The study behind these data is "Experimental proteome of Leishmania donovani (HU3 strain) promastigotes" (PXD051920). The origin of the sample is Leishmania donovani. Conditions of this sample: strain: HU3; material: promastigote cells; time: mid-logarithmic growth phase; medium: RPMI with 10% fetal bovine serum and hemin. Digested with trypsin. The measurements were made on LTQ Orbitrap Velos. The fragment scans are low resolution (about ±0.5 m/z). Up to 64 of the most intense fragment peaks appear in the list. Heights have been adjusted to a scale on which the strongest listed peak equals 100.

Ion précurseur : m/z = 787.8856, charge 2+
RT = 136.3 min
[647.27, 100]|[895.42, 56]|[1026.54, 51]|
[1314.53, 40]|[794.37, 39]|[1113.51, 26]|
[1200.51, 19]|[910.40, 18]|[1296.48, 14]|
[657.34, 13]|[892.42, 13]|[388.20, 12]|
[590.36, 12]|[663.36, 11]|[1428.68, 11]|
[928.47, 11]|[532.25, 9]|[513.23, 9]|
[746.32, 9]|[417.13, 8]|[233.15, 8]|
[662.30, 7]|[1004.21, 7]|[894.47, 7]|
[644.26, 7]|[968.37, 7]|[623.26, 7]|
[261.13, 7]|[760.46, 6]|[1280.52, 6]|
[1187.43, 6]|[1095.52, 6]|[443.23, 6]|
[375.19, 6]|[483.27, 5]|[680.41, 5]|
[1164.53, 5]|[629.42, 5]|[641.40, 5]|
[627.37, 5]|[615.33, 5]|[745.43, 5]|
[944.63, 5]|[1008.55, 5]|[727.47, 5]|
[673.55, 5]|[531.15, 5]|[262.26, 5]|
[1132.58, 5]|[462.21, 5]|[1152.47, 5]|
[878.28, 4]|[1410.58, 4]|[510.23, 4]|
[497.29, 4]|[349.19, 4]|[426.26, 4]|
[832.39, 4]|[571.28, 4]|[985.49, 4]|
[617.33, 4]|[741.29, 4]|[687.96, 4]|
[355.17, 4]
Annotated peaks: 388.20 y4, 590.36 y6, 647.27 y7, 794.37 y8, 895.42 y9, 1026.54 y10, 1113.51 y11, 1200.51 y12, 1314.53 y13, 261.13 b2, 375.19 b3, 462.21 b4, 680.41 b6, 928.47 b8, 985.49 b9, 1187.43 b11, 1428.68 b14, 1008.55 y10-H2O, 1095.52 y11-H2O, 1296.48 y13-H2O, 531.15 b5-H2O, 532.25 b5-NH3, 662.30 b6-H2O, 663.36 b6-NH3, 910.40 b8-H2O, 968.37 b9-NH3, 1410.58 b14-H2O, 233.15 a2
First choice: LFNSSMTFGSDGALK
Certainty: 99%
Competing matches: -
Modified residues: none
Precursor error: +7.6 ppm
Intensity explained: 71%
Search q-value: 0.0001
Observed mass: 1573.757 Da
Order not fixed by the main ion series: L1-F2, S10-D11, G12-L14